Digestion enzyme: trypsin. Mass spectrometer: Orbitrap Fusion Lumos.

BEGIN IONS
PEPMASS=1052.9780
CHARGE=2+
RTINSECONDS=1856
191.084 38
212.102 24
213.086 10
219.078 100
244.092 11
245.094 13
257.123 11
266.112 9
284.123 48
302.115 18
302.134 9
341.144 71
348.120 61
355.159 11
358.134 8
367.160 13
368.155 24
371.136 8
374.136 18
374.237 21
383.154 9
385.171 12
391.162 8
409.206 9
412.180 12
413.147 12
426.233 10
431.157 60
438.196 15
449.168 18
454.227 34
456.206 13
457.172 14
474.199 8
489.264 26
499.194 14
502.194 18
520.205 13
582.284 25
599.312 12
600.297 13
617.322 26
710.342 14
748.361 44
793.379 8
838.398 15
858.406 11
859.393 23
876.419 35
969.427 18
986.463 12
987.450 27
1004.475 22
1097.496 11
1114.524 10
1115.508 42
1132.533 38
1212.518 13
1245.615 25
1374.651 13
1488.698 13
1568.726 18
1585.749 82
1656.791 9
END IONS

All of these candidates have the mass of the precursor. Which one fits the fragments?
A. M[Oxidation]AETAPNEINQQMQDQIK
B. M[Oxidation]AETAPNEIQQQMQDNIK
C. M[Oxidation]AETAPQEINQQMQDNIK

M[Oxidation]AETAPNEIQQQMQDNIK (B). The b and y ion matches total 11 for A, 17 for B and 15 for C.

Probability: 99%
Fragment ions: 191.084 [a2], 212.102 [int PN], 219.078 [b2], 244.092 [int NE], 257.123 [int QQ], 284.123 [b3-CH4SO], 302.134 [int AET], 341.144 [int PNE], 348.120 [b3], 358.134 [int QDN], 374.237 [y3], 385.171 [b4-CH4SO], 412.180 [int APNE], 431.157 [b4-H2O], 449.168 [b4], 454.227 [int PNEI], 456.206 [b5-CH4SO], 489.264 [y4], 502.194 [b5-H2O], 520.205 [b5], 582.284 [int PNEIQ], 599.312 [y5-H2O], 600.297 [y5-NH3], 617.322 [y5], 710.342 [int PNEIQQ], 748.361 [y6], 793.379 [y13²⁺], 858.406 [y7-H2O], 859.393 [y7-NH3], 876.419 [y7], 986.463 [y8-H2O], 987.450 [y8-NH3], 1004.475 [y8], 1114.524 [y9-H2O], 1115.508 [y9-NH3], 1132.533 [y9], 1212.518 [b11-NH3], 1245.615 [y10], 1374.651 [y11], 1488.698 [y12], 1568.726 [y13-NH3], 1585.749 [y13], 1656.791 [y14]